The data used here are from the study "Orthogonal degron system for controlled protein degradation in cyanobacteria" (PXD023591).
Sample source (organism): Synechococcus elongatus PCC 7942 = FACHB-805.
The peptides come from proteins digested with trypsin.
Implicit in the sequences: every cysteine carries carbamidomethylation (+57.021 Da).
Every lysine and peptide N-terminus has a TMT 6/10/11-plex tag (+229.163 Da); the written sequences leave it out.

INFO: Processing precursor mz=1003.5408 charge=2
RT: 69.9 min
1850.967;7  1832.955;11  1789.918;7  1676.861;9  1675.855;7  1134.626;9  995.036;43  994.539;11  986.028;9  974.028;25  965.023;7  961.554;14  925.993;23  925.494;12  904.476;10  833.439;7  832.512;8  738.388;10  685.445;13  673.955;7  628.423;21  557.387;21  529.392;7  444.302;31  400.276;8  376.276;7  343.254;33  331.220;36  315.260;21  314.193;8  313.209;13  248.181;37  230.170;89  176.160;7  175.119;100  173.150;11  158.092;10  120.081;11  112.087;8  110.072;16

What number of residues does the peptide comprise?
15 amino acid residues.

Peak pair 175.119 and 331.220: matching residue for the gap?
The gap amounts to 156.101; the matching residue is arginine (R) at residue mass 156.101.

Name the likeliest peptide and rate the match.
1) LTLAGFEVEEIEDRR [0.99]

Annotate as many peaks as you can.
175.12 is y1+, 331.22 is y2+, 343.25 is b1+, 444.30 is b2+, 557.39 is b3+, 628.42 is b4+, 685.45 is b5+, 832.51 is b6+, 961.55 is b7+, 1675.86 is b13+, 158.09 is y1-NH3+, 313.21 is y2-H2O+, 314.19 is y2-NH3+, 315.26 is a1+, 529.39 is a3+, 994.54 is precursor-H2O++, 995.04 is precursor-NH3++, 112.09 is immonium R-NH3, 120.08 is immonium F, 230.17 is whole tag, 1676.86 is b13+ isotope

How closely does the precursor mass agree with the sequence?
Calculated m/z 1003.5414 implies an error of -0.6 ppm.